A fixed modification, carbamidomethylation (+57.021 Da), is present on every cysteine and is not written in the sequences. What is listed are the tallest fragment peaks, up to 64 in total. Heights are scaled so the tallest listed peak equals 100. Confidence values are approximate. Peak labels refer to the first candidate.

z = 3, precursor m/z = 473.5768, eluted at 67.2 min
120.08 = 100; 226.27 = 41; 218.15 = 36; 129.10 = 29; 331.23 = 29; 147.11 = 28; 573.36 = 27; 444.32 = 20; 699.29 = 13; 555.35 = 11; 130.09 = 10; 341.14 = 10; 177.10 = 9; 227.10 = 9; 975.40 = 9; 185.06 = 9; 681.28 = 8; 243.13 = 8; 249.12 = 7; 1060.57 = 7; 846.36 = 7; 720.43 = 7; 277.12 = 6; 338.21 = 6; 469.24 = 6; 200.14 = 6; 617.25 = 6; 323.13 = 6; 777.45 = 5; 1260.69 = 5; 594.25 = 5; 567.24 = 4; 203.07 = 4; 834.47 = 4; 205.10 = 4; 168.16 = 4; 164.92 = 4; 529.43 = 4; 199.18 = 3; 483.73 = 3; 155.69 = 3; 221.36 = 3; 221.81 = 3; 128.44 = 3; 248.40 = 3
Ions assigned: 120.08 imm. F, 129.10 y1-18, 130.09 y1-17, 147.11 y1, 177.10 int. GF-28, 200.14 y2-18, 203.07 a2, 205.10 int. GF, 218.15 y2, 227.10 int. PE, 243.13 int. EI, 249.12 int. FE-28, 277.12 int. FE, 331.23 y3, 341.14 b3-18, 444.32 y4, 555.35 y5-18, 567.24 b5-18, 573.36 y5, 617.25 int. PEGGFE, 681.28 b7-18, 699.29 b7, 720.43 y6, 777.45 y7, 834.47 y8, 846.36 b8, 975.40 b9, 1060.57 y10
Peptide call: DDKPEGGFEILAK - 99%
PTMs: none
Elemental formula: C63H99N15O22
Calculated mass: 1417.7089 Da
Precursor error: -0.2 ppm
Cleavages seen: 9 of 12
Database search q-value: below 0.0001
Source protein: isoleucine--tRNA ligase (CHLRE_16g651750v5, A8J9F3)
Organism: Chlamydomonas reinhardtii
Measured neutral mass: 1417.709 Da
Order not fixed by the main ion series: D1-K3, P4-E5

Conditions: Species in the dataset: Synechocystis sp. PCC 6803 and Chlamydomonas reinhardtii. The sample: extract: co-immunoprecipitation eluate, in-gel trypsin digest. Protease for the digest: trypsin. The spectra were recorded with HCD fragmentation.